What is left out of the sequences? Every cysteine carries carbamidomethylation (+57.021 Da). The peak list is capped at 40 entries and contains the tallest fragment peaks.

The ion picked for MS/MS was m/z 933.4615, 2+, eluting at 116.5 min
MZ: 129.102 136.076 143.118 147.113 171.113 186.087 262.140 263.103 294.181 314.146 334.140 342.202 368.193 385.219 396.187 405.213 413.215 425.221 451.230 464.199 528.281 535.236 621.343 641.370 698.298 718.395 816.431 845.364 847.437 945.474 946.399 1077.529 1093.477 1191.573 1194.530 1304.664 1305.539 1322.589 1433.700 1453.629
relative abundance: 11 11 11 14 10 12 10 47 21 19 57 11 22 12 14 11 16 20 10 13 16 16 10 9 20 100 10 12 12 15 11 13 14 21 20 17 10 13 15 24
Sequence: FDAVELNTEEPPMVFK
Match probability: 90%
Formula: C85H128N18O27S
Matched intensity: 53%
Backbone bonds with an ion: 11 of 15
Peak assignments:
147.113	y1
294.181	y2
621.343	y5
718.395	y6
847.437	y7
1077.529	y9
1191.573	y10
1304.664	y11
1433.700	y12
263.103	b2
334.140	b3
129.102	y1-H2O
143.118	int(AV-CO)
171.113	int(AV)
342.202	int(VEL)
425.221	int(PPMV)

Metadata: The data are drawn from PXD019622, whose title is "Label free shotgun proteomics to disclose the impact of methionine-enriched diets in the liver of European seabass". The sample was obtained from Dicentrarchus labrax. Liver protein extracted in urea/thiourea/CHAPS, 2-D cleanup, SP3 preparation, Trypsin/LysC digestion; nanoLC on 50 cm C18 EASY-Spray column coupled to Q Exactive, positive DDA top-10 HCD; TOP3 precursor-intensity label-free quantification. Sample conditions: material: liver; time: 85 days of feeding. Protease used: trypsin. What were the spectra measured on? Q Exactive.